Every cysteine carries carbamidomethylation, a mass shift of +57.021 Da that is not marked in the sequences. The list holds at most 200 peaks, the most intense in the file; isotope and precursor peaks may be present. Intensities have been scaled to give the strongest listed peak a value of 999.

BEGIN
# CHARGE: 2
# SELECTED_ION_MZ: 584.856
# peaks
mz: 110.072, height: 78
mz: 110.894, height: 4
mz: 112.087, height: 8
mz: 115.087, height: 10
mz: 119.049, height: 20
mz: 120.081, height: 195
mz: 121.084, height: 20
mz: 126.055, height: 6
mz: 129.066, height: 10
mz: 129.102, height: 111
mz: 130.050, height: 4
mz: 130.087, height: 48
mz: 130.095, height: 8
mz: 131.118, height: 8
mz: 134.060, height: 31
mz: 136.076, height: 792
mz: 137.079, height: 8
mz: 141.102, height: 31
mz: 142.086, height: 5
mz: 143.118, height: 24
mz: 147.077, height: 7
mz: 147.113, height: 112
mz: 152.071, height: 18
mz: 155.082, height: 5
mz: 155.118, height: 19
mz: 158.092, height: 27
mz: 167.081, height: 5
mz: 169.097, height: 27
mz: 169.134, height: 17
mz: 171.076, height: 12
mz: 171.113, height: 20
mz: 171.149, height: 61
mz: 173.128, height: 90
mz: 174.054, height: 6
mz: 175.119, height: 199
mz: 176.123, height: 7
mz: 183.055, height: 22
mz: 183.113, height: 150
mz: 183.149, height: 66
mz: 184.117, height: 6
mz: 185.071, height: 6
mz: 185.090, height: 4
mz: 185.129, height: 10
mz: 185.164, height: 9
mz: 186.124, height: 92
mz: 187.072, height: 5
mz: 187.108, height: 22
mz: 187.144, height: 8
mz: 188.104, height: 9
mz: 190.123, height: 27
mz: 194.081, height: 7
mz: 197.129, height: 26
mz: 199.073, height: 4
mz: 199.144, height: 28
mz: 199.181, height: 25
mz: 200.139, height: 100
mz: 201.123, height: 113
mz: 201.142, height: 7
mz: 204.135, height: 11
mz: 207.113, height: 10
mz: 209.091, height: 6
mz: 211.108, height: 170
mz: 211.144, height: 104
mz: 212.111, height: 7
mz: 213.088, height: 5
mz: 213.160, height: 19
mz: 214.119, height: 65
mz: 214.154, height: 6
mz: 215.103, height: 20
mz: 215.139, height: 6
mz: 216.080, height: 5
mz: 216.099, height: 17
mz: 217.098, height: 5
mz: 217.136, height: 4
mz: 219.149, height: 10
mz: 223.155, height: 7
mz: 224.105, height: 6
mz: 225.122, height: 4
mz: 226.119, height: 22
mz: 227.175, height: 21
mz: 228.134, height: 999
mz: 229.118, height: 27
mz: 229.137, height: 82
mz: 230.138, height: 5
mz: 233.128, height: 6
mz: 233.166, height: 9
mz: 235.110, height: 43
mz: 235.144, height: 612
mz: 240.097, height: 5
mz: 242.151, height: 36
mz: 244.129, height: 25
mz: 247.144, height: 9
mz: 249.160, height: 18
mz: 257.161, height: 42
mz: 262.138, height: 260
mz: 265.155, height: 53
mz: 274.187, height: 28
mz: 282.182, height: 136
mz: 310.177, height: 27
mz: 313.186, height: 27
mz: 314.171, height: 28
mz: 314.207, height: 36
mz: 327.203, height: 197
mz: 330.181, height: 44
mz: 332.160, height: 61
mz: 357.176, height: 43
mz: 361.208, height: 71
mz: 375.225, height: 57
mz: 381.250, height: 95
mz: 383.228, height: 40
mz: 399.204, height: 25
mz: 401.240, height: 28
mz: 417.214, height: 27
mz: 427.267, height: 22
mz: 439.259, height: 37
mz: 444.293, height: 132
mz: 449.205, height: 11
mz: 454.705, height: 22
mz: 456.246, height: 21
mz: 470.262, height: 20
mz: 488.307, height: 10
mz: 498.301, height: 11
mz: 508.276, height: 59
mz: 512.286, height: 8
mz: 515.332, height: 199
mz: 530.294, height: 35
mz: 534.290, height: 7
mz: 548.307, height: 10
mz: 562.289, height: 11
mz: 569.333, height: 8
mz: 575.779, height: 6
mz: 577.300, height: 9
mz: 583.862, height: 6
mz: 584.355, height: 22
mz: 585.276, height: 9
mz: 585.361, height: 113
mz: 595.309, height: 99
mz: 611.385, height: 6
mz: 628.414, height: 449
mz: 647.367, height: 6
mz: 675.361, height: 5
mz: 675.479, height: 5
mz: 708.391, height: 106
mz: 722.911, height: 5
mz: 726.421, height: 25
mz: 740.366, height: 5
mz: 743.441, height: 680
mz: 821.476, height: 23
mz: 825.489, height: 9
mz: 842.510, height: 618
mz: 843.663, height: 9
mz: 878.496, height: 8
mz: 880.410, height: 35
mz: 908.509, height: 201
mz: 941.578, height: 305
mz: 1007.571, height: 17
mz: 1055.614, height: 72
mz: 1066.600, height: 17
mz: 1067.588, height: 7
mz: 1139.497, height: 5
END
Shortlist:
  LNVVDIAGLVR - 99%
Modified residues: none
Molecular formula: C52H93N15O15
Bonds covered: 9 of 10
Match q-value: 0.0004
Peptide ends: one end was not made by the enzyme
What each peak is:
| m/z | ion |
|---|---|
| 175.119 | y1+ |
| 274.187 | y2+ |
| 444.293 | y4+ |
| 515.332 | y5+ |
| 628.414 | y6+ |
| 743.441 | y7+ |
| 842.510 | y8+ |
| 941.578 | y9+ |
| 1055.614 | y10+ |
| 228.134 | b2+ |
| 327.203 | b3+ |
| 158.092 | y1-NH3+ |
| 257.161 | y2-NH3+ |
| 427.267 | y4-NH3+ |
| 498.301 | y5-NH3+ |
| 611.385 | y6-NH3+ |
| 726.421 | y7-NH3+ |
| 825.489 | y8-NH3+ |
| 211.108 | b2-NH3+ |
| 310.177 | b3-NH3+ |
| 708.391 | b7-NH3+ |
| 878.496 | b9-NH3+ |
| 200.139 | a2+ |
| 129.066 | int AG |
| 143.118 | int GL-CO |
| 171.113 | int GL |
| 171.149 | int VV-CO |
| 185.129 | int IA |
| 185.164 | int LV-CO |
| 186.124 | int NV-CO |
| 187.108 | int VD-CO |
| 199.144 | int VV |
| 201.123 | int DI-CO |
| 213.160 | int LV |
| 214.119 | int NV |
| 215.103 | int VD |
| 229.118 | int DI |
| 242.151 | int IAG |
| 313.186 | int NVV |
| 314.171 | int VVD |
| 357.176 | int DIAG |
| 112.087 | R-NH3 immonium |
| 176.123 | y1+ M+1 |
| 201.142 | a2+ M+1 |
| 212.111 | b2-NH3+ M+1 |
| 229.137 | b2+ M+1 |
| 230.138 | b2+ M+2 |

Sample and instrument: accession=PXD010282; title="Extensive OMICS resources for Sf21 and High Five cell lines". The study covers Spodoptera frugiperda and Trichoplusia ni. The digestion used trypsin. Fragment m/z values are singly charged equivalents where a charge could be assigned, and as recorded otherwise.